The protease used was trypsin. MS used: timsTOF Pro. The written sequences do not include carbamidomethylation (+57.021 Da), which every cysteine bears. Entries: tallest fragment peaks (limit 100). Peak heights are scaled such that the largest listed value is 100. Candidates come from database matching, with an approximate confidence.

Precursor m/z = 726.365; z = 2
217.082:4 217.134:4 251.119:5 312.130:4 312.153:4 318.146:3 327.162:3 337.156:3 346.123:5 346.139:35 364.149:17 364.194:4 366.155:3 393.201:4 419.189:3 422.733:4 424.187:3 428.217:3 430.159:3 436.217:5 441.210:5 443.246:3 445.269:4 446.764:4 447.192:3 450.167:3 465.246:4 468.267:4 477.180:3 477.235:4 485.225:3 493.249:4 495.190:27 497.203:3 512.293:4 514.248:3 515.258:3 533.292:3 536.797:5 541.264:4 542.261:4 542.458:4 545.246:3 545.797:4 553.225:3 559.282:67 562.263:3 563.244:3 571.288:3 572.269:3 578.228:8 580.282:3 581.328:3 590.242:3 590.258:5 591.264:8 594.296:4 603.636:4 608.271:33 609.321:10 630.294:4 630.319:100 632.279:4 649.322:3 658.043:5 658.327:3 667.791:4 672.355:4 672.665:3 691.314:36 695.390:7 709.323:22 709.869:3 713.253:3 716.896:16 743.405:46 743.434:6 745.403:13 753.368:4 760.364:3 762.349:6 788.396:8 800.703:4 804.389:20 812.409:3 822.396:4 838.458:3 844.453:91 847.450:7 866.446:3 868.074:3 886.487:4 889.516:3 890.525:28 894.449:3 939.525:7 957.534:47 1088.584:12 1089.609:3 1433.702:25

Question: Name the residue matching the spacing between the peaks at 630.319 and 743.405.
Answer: The distance between the peaks is 113.086, which fits the residue mass of leucine or isoleucine (L/I), 113.084.

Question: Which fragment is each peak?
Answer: 559.282: y5, 630.319: y6 +A, 743.405: y7 +I, 844.453: y8 +T, 422.733: y8²⁺, 957.534: y9 +L, 1088.584: y10 +M, 217.082: b2 +DT, 364.149: b3 +F, 495.190: b4 +M, 608.271: b5 +L, 709.323: b6 +T, 542.261: y5-NH3, 939.525: y9-H2O, 609.321: y11-H2O²⁺, 346.139: b3-H2O, 477.180: b4-H2O, 590.258: b5-H2O, 691.314: b6-H2O, 804.389: b7-H2O, 580.282: a5, 493.249: internal-TFML

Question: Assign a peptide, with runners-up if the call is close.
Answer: DTFMLTIAPEGTR
Reliability: 99%

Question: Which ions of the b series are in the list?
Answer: b2, b3, b4, b5 and b6.

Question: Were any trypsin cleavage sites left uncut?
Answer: No site was missed.